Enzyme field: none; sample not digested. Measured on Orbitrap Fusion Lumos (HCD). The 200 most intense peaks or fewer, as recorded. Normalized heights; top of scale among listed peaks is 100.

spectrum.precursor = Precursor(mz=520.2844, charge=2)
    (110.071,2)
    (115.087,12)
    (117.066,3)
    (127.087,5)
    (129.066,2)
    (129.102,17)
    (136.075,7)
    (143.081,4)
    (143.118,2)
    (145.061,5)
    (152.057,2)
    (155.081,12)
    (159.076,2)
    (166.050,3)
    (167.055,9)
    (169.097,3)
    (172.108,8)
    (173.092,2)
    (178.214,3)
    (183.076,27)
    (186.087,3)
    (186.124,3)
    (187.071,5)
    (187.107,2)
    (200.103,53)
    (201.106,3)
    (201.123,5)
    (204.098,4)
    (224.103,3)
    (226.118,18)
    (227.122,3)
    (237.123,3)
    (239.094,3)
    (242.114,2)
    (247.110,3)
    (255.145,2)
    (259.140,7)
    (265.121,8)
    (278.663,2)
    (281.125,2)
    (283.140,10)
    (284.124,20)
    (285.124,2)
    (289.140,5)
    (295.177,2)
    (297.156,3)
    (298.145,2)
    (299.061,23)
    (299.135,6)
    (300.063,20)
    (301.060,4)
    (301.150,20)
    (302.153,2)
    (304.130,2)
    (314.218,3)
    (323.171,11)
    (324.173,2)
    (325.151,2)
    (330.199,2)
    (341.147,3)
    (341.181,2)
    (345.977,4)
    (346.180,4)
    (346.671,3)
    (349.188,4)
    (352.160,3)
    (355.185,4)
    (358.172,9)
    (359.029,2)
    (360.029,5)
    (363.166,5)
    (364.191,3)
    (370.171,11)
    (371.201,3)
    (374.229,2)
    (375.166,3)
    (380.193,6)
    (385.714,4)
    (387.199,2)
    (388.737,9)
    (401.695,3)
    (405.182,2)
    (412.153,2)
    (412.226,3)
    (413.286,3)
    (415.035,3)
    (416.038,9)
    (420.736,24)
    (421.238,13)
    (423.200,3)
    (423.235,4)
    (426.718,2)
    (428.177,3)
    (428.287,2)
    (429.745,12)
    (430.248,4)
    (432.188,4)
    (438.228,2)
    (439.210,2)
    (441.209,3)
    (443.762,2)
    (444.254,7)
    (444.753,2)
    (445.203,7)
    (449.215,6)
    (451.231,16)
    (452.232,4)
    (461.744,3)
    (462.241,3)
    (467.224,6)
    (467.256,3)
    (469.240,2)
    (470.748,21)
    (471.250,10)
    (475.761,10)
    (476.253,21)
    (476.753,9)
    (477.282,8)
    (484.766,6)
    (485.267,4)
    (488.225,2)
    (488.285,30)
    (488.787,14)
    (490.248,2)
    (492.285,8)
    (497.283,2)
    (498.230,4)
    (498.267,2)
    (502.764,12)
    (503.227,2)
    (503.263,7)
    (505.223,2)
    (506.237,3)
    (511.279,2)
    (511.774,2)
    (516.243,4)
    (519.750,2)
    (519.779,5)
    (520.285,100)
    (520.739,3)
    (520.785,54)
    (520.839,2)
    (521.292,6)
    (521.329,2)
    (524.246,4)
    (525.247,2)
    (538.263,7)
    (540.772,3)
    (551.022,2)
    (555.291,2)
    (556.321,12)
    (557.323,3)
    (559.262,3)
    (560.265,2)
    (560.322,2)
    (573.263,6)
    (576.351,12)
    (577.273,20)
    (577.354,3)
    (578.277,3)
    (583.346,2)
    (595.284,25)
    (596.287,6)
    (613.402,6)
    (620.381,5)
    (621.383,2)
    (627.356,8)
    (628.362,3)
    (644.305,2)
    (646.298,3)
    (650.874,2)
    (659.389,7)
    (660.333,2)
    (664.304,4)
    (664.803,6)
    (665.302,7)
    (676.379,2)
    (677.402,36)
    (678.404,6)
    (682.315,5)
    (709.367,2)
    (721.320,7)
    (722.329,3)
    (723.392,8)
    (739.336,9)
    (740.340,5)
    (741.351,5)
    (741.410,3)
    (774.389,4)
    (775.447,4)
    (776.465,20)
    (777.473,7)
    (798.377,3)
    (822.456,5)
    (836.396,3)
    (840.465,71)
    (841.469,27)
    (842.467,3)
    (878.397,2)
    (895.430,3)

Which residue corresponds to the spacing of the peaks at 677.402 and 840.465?
gap=163.063; residue=tyrosine (Y); residue mass=163.063

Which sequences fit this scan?
AQYGKKVM[Oxidation]V
Estimated probability: 0.99

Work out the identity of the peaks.
immonium Y at 136.075; a2 at 172.108; b2-NH3 at 183.076; b2 at 200.103; b2 iso1 at 201.106; y2-CH4SO at 201.123; y2-H2O at 247.110; y2 at 265.121; int(GKK) at 314.218; y3-H2O at 346.180; int(YGK) at 349.188; b3 at 363.166; y3 at 364.191; y7-CH4SO++ at 388.737; y7-NH3++ at 412.226; int(GKKV) at 413.286; y7++ at 420.736; y7++ iso1 at 421.238; y4-CH4SO at 428.287; b8++ at 461.744; b8++ iso1 at 462.241; y8-NH3++ at 476.253; y8-NH3++ iso1 at 476.753; int(YGKK) at 477.282; y8++ at 484.766; y8++ iso1 at 485.267; p-CH4SO++ at 488.285; p-CH4SO++ iso1 at 488.787; y4 at 492.285; p-H2O++ at 511.279; p-NH3++ at 511.774; p++ at 520.285; p++ iso1 at 520.785; p++ iso2 at 521.292; y6-CH4SO at 613.402; y5 at 620.381; y5 iso1 at 621.383; b6 at 676.379; y6 at 677.402; y6 iso1 at 678.404; b7 at 775.447; y7-CH4SO at 776.465; y7-CH4SO iso1 at 777.473; y7 at 840.465; y7 iso1 at 841.469; y7 iso2 at 842.467

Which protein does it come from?
Thioredoxin reductase 1, cytoplasmic (TXNRD1, Q16881), residues 182 to 190.

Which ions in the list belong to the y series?
y2, y3, y4, y5, y6, y7 and y8.

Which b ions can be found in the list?
b2, b3, b6, b7 and b8.